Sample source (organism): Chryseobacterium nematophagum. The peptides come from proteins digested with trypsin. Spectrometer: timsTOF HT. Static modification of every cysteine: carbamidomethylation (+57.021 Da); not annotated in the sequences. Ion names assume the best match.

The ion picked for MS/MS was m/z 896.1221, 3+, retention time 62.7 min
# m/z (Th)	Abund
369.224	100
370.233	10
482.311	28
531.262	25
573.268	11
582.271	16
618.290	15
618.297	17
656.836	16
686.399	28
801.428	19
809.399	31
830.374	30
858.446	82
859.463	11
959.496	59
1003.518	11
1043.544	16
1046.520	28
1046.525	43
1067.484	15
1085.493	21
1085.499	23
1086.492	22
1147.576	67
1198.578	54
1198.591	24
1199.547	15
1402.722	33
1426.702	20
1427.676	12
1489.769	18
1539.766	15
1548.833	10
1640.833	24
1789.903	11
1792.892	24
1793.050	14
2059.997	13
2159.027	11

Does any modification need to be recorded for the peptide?
The answer is no.

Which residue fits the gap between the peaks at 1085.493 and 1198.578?
The distance between the peaks is 113.085, which fits the residue mass of leucine or isoleucine (L/I), 113.084.

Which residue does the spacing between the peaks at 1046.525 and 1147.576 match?
Observed 101.051, residue mass 101.048, matched to threonine (T).

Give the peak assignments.
ion	m/z
y3	369.224
y4	482.311
y6	686.399
y7	801.428
y8	858.446
y9	959.496
y10	1046.525
y11	1147.576
b6	531.262
b7	618.290
b9	830.374
b12	1085.493
b13	1198.578
b15	1426.702
b16	1539.766
b17	1640.833
b12-H2O	1067.484
b12 iso1	1086.492

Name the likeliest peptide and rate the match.
1. IGMGTASPDPSALLDLTSTGDGFLPPR | 99%